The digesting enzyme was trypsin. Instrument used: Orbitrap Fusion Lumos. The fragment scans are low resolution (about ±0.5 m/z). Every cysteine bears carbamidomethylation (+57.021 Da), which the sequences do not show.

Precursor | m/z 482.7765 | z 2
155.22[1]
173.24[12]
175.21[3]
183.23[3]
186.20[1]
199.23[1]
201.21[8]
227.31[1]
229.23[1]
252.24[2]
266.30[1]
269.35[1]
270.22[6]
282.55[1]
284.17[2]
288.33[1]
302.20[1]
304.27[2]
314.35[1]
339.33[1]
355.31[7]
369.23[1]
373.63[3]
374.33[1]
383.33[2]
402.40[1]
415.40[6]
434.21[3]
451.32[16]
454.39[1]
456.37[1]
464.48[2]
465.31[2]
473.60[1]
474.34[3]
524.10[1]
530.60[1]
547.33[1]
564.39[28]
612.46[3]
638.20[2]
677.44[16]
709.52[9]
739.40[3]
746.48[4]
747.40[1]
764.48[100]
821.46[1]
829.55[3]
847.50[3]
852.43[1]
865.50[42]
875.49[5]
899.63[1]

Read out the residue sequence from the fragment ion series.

The precursor has m/z 482.7765 and charge 2+, which gives a neutral mass of 963.538 Da.

y series, C-terminal end first, starting from the mass of water plus a proton (19.018):
y1 175.21: +156.19 = R
y2 304.27: +129.06 = E
y3 451.32: +147.05 = F
y4 564.39: +113.07 = L/I
y5 677.44: +113.05 = L/I
y6 764.48: +87.04 = S
y7 865.50: +101.02 = T
Beyond the last y ion, up to the whole peptide (MH+): 99.05 = V

Sequence matched: VTSLLFER (theoretical mass 963.539 Da). Caveat: nothing in these steps tells L from I.

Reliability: 0.99
Peak annotations: 175.21: y1; 304.27: y2; 451.32: y3; 564.39: y4; 677.44: y5; 764.48: y6; 865.50: y7; 201.21: b2; 434.21: y3-NH3; 746.48: y6-H2O; 847.50: y7-H2O; 183.23: b2-H2O; 270.22: b3-H2O; 383.33: b4-H2O; 173.24: a2; 747.40: y6-H2O 13C